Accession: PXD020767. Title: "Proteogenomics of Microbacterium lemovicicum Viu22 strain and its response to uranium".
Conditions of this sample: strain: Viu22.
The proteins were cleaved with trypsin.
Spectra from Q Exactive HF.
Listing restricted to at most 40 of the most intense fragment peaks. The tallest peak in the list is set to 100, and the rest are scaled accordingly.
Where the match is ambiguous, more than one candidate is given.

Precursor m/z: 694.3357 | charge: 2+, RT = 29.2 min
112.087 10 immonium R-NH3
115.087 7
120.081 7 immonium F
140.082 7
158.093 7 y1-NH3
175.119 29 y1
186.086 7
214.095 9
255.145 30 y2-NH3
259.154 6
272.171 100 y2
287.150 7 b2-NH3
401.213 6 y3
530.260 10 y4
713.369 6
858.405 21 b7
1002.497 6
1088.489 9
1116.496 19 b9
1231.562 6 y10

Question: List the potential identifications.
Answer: {"RFNPEVDEEPR": "99%"}